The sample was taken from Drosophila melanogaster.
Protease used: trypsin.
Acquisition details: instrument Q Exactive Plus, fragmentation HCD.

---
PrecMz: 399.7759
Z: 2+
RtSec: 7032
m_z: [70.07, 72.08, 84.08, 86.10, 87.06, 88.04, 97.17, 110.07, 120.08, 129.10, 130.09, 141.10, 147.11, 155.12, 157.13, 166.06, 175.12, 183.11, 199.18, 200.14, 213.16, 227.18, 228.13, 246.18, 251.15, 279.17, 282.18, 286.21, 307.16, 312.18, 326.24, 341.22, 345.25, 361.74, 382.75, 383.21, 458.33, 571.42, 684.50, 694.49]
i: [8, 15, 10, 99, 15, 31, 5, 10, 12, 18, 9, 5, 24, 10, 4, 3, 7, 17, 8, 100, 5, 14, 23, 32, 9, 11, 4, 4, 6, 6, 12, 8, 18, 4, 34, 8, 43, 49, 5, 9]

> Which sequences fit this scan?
{"NLILVVK": "99%"}

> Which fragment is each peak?
147.11 (y1); 246.18 (y2); 345.25 (y3); 458.33 (y4); 571.42 (y5); 286.21 (y5++); 684.50 (y6); 228.13 (b2); 341.22 (b3); 129.10 (y1-H2O); 130.09 (y1-NH3); 87.06 (a1); 200.14 (a2); 199.18 (internal LI-CO); 213.16 (internal LV); 227.18 (internal LI); 326.24 (internal ILV); 72.08 (imm(V)); 84.08 (imm(K-NH3)); 86.10 (imm(L/I))

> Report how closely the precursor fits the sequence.
That is an error of -0.3 ppm, since the calculated m/z is 399.7760.